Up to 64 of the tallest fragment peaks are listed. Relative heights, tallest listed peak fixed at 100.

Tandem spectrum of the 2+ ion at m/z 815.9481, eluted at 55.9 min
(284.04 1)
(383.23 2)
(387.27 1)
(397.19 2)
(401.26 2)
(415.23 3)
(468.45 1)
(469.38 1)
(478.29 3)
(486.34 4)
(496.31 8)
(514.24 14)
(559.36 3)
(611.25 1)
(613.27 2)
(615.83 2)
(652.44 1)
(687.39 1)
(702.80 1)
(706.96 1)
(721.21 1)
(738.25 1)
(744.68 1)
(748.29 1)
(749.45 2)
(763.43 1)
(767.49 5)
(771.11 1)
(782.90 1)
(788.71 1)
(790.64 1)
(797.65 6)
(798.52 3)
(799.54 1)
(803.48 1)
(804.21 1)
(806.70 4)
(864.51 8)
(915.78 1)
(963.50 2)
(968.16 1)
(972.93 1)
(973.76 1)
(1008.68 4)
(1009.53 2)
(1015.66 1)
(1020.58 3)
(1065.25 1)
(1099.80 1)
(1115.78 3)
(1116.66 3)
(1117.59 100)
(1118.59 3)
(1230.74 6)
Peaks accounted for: y11+ = 1117.59, b5+ = 514.24, b5-H2O+ = 496.31, y8+ = 864.51, y12+ = 1230.74, b8+ = 767.49, a5+ = 486.34, y11+ iso1 = 1118.59, y10+ = 1020.58, y11++ = 559.36, b4-H2O+ = 383.23, y12++ = 615.83
Peptide call: VTSLLPGVTDTELTGK (confidence 0.60) / VTSILPGVTDTELTGK (confidence 0.30)
Measured neutral mass: 1629.882 Da

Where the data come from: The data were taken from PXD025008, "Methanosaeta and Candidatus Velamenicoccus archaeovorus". Sample conditions: run type: fraction series; organism: Methanosaeta and Candidatus Velamenicoccus archaeovorus (enrichment culture); material: cells; medium: methanogenic medium with limonene as carbon source; fraction: gel slice 10. The digestion used trypsin. MS instrument: LTQ Orbitrap Velos | fragmentation: CID. Fragment m/z values are accurate only to about 0.5.